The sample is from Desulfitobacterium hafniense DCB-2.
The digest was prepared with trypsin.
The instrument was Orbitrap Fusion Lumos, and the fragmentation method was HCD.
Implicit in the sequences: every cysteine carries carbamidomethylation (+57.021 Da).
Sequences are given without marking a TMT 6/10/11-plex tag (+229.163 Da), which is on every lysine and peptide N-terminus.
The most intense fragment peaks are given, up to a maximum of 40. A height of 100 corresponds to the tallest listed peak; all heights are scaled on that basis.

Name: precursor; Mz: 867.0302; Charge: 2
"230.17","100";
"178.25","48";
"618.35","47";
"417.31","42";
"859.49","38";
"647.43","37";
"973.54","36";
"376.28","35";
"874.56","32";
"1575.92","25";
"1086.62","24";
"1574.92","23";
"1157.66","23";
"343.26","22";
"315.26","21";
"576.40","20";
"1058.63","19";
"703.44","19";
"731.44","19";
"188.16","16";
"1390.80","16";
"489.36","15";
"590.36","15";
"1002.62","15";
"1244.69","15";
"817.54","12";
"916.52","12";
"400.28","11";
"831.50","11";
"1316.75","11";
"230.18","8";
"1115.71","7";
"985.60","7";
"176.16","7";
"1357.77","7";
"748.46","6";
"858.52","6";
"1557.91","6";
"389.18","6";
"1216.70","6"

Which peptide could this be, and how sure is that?
* LGW(diox)LQGGIASLK (strong)

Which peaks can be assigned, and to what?
cleaved tag: 230.17
a1: 315.26
b1: 343.26
y1: 376.28
internal GW(diox)L: 389.18
b2: 400.28
y2: 489.36
y3: 576.40
a3: 590.36
b3: 618.35
y4: 647.43
a4: 703.44
b4: 731.44
y6: 817.54
a5: 831.50
prec-NH3 2+: 858.52
b5: 859.49
y7: 874.56
b6: 916.52
b7: 973.54
y8-NH3: 985.60
y8: 1002.62
a8: 1058.63
b8: 1086.62
y9: 1115.71
b9: 1157.66
a10: 1216.70
b10: 1244.69
y10-NH3: 1316.75
b11: 1357.77
y11: 1390.80